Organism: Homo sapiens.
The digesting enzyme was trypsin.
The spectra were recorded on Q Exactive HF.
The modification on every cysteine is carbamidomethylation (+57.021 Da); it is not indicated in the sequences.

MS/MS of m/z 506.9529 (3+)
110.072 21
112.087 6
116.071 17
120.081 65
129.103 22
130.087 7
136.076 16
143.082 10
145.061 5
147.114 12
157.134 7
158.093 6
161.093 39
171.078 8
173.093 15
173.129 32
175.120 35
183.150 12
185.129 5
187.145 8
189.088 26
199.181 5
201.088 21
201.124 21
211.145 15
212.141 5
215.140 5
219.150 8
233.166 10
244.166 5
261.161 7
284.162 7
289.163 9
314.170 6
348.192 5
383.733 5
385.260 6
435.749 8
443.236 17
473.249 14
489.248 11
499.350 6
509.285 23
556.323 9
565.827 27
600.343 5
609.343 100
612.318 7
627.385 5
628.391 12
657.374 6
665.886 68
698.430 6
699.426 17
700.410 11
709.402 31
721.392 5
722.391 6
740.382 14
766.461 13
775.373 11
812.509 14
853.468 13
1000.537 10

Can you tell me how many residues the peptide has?
13 amino acid residues.

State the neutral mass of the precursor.
By the relation M = (m/z − 1.00728) × 3, M is 1517.837 Da.

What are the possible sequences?
#1 TSLSLFLQRPNSR | 0.99

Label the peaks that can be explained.
imm(R-NH3) at 112.087 | imm(F) at 120.081 | y(1)-NH3 at 158.093 | a(2) at 161.093 | b(2)-H2O at 171.078 | internal SL-CO at 173.129 | y(1) at 175.120 | b(2) at 189.088 | internal SL at 201.124 | internal LF-CO at 233.166 | internal LF at 261.161 | b(3)-H2O at 284.162 | internal SLF at 348.192 | y(7) 2+ at 435.749 | y(4) at 473.249 | y(8) 2+ at 509.285 | y(9) 2+ at 565.827 | y(10)-H2O 2+ at 600.343 | y(10) 2+ at 609.343 | y(5)-NH3 at 612.318 | y(11)-NH3 2+ at 657.374 | y(11) 2+ at 665.886 | y(12) 2+ at 709.402 | y(6)-NH3 at 740.382 | y(7)-NH3 at 853.468 | y(8)-NH3 at 1000.537